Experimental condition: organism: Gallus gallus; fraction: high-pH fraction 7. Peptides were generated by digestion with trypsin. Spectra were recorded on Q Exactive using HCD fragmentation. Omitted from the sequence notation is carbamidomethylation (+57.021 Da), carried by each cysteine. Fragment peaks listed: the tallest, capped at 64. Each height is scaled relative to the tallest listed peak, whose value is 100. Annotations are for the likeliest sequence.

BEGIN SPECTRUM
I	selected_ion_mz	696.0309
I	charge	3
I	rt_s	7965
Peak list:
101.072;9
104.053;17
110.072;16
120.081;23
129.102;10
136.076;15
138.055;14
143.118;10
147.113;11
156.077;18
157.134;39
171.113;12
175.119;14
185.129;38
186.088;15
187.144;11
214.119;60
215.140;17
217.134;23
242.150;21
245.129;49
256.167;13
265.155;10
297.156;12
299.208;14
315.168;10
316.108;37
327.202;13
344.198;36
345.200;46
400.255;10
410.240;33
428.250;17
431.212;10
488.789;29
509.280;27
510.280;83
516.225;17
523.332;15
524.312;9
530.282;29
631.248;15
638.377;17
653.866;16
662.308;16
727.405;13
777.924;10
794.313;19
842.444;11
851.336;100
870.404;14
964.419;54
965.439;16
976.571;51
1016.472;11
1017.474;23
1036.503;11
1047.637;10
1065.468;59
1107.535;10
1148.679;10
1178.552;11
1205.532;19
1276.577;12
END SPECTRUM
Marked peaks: 101.07 (imm Q); 104.05 (imm M); 110.07 (imm H); 120.08 (imm F); 157.13 (a2); 175.12 (y1); 185.13 (b2); 256.17 (b3); 297.16 (int. APQ); 327.20 (int. INV); 410.24 (int. APQL); 488.79 (y8²⁺); 524.31 (y9²⁺); 638.38 (y5); 653.87 (y12²⁺); 727.41 (y13²⁺); 777.92 (y14²⁺); 842.44 (y15²⁺); 976.57 (y8)
Best candidate: ALAM[Oxidation]ETFSATAPQLHINVR
Confidence in the match: firm
Molecular formula: C91H148N26O28S | Mass error: +1.5 ppm | Measured neutral mass: 2085.071 Da